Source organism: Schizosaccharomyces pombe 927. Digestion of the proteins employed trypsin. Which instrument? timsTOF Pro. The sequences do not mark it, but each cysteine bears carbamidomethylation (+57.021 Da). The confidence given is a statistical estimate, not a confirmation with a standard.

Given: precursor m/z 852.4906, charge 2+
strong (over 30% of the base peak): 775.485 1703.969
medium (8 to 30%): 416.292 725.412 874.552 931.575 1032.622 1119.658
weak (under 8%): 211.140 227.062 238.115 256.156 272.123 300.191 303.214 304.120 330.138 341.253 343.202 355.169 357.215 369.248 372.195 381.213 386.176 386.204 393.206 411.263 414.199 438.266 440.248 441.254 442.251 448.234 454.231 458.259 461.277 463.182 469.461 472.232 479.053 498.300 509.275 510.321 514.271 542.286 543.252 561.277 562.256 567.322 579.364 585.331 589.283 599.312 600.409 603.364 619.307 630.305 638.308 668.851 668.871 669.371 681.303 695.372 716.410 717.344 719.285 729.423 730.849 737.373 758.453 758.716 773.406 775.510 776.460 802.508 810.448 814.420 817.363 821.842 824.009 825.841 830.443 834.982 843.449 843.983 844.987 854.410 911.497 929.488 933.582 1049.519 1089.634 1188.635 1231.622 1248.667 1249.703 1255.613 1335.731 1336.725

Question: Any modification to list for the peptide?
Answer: No modifications to list.

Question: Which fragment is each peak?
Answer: 300.191 int VIS | 303.214 y2 | 369.248 b4 | 579.364 y4 | 585.331 b6 | 758.453 y6-NH3 | 773.406 b8 | 775.485 y6 | 843.983 parent-NH3^2+ | 874.552 y7 | 931.575 y8 | 1032.622 y9 | 1119.658 y10 | 1335.731 y12 | 1336.725 y12 iso1 | 1703.969 parent

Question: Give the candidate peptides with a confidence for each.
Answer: GVVISESTGVPVYLKR
Conf.: 0.99